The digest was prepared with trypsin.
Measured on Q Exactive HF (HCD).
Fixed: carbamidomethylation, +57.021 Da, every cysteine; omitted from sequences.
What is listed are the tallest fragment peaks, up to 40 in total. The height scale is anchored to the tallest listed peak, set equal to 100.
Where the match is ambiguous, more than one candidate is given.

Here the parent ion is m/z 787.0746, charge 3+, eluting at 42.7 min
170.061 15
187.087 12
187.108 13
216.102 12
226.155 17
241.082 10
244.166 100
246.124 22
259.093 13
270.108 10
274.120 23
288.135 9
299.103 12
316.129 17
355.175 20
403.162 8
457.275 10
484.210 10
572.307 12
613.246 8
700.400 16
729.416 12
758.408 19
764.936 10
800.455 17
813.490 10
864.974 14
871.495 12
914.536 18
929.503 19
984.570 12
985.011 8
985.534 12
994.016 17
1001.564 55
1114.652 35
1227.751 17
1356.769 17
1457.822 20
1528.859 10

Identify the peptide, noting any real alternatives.
* VSWEEEAATELLSTLKDNVPK | high, 99%

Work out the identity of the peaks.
[(244.166, "y_2+"), (1001.564, "y_9+"), (1114.652, "y_10+"), (274.120, "int. SW"), (246.124, "int. SW-CO"), (1457.822, "y_13+"), (355.175, "b_3-H2O+"), (929.503, "y_17++"), (914.536, "y_8+"), (226.155, "y_2-H2O+"), (1356.769, "y_12+"), (316.129, "int. WE"), (1227.751, "y_11+"), (800.455, "y_15++"), (994.016, "y_18++"), (700.400, "y_6+"), (864.974, "y_16++"), (259.093, "int. EE"), (187.108, "b_2+"), (572.307, "y_5+"), (729.416, "y_13++"), (764.936, "y_14++"), (457.275, "y_4+"), (813.490, "y_7+"), (1528.859, "y_14+"), (241.082, "int. EE-H2O"), (288.135, "int. WE-CO"), (403.162, "int. SWE"), (985.011, "y_18-H2O++")]

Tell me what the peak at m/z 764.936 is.
m/z 764.936 = y_14++; the last 14 residues (ATELLSTLKDNVPK), charge 2+.

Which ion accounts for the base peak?
The m/z 244.166 peak is y_2+, meaning the last 2 residues (PK), charge 1+.

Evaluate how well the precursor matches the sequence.
We calculate m/z 787.0724, so the error is +2.8 ppm.